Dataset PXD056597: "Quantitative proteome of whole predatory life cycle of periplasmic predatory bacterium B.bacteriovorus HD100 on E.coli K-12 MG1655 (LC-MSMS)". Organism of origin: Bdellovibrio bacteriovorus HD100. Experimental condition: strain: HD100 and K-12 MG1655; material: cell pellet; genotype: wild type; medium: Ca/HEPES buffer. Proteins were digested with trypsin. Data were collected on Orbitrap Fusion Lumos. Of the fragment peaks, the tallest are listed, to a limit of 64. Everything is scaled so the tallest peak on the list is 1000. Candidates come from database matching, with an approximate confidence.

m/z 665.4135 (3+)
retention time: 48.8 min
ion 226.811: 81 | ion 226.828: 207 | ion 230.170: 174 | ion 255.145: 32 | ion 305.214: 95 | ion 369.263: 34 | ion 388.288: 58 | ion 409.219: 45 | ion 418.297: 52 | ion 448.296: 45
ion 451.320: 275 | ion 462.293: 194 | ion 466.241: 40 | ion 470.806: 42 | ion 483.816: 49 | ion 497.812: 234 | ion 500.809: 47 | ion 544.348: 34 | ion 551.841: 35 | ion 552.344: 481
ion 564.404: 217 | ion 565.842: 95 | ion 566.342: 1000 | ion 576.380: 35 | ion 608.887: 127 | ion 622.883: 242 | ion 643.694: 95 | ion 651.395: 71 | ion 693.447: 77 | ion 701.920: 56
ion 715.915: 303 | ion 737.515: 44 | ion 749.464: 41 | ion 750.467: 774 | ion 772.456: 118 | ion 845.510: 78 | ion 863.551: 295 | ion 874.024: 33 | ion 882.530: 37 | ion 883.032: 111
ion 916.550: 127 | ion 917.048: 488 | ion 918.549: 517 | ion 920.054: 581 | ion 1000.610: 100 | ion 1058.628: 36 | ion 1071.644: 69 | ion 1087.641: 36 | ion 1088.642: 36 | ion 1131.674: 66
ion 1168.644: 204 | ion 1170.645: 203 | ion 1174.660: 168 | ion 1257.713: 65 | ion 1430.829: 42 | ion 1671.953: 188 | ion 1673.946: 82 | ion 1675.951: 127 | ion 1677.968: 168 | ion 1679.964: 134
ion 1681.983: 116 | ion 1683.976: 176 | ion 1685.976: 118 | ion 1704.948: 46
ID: [TMTpro]-K[TMTpro]GEAHIGELK[TMTpro]
ID confidence: 0.99
Close rivals: nothing close
Modifications: a TMTpro tag on the N-terminus, a TMTpro tag on K1 and a TMTpro tag on K10; Monoisotopic mass: 1993.2142 Da; Explained intensity: 44%; Cleavages seen: 8 of 9; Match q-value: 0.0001; Precursor neutral mass: 1993.219 Da; Stretches of unproven order: G2-E3
Marked peaks:
ion 226.811: 81 = unknown | ion 226.828: 207 = unknown | ion 230.170: 174 = unknown | ion 255.145: 32 = unknown | ion 305.214: 95 = tag ion | ion 369.263: 34 = b_1^2 | ion 388.288: 58 = unknown | ion 409.219: 45 = unknown | ion 418.297: 52 = unknown | ion 448.296: 45 = unknown
ion 451.320: 275 = y_1 | ion 462.293: 194 = b_3^2 | ion 466.241: 40 = unknown | ion 470.806: 42 = unknown | ion 483.816: 49 = unknown | ion 497.812: 234 = b_4^2 | ion 500.809: 47 = y_6^2 | ion 544.348: 34 = unknown | ion 551.841: 35 = unknown | ion 552.344: 481 = unknown
ion 564.404: 217 = y_2 | ion 565.842: 95 = unknown | ion 566.342: 1000 = b_5^2 | ion 576.380: 35 = unknown | ion 608.887: 127 = unknown | ion 622.883: 242 = b_6^2 | ion 643.694: 95 = unknown | ion 651.395: 71 = b_7^2 | ion 693.447: 77 = y_3 | ion 701.920: 56 = unknown
ion 715.915: 303 = b_8^2 | ion 737.515: 44 = b_1 | ion 749.464: 41 = unknown | ion 750.467: 774 = y_4 | ion 772.456: 118 = b_9^2 | ion 845.510: 78 = unknown | ion 863.551: 295 = y_5 | ion 874.024: 33 = unknown | ion 882.530: 37 = unknown | ion 883.032: 111 = unknown
ion 916.550: 127 = unknown | ion 917.048: 488 = unknown | ion 918.549: 517 = unknown | ion 920.054: 581 = unknown | ion 1000.610: 100 = y_6 | ion 1058.628: 36 = unknown | ion 1071.644: 69 = y_7 | ion 1087.641: 36 = unknown | ion 1088.642: 36 = unknown | ion 1131.674: 66 = b_5
ion 1168.644: 204 = unknown | ion 1170.645: 203 = unknown | ion 1174.660: 168 = unknown | ion 1257.713: 65 = y_9 | ion 1430.829: 42 = b_8 | ion 1671.953: 188 = unknown | ion 1673.946: 82 = unknown | ion 1675.951: 127 = unknown | ion 1677.968: 168 = unknown | ion 1679.964: 134 = unknown
ion 1681.983: 116 = unknown | ion 1683.976: 176 = unknown | ion 1685.976: 118 = unknown | ion 1704.948: 46 = unknown